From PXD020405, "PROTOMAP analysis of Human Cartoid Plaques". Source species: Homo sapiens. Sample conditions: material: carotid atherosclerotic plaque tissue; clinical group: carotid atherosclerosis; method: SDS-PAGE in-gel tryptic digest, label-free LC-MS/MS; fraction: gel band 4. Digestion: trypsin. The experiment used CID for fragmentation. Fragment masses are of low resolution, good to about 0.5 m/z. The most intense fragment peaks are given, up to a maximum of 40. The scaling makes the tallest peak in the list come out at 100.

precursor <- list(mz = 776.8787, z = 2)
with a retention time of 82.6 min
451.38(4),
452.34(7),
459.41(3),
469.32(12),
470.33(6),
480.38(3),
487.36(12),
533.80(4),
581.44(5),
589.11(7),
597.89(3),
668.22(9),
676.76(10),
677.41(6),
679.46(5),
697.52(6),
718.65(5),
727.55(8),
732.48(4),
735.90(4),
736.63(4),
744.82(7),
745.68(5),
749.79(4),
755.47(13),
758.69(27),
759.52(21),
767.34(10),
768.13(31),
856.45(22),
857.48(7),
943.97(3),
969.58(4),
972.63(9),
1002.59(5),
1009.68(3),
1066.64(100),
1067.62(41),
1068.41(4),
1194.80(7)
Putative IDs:
1) VTGTQPITC[Propionamide]TWM[Oxidation]K (55%)
2) VTGTQPITC[Propionamide]TW[Oxidation]MK (30%)
Peak labels (first sequence): 480.38 y3 +WM[Oxidation]K, 581.44 y4 +T, 755.47 y5 +C[Propionamide], 856.45 y6 +T, 969.58 y7 +I, 1066.64 y8 +P, 1194.80 y9 +Q, 597.89 y9²⁺, 676.76 y11²⁺ +GT, 727.55 y12²⁺ +T, 487.36 b5, 697.52 b7 +PI, 972.63 b9 +TC[Propionamide], 668.22 y11-H2O²⁺, 469.32 b5-H2O, 679.46 b7-H2O, 459.41 a5, 768.13 p-H2O²⁺, 857.48 y6+i, 1067.62 y8+i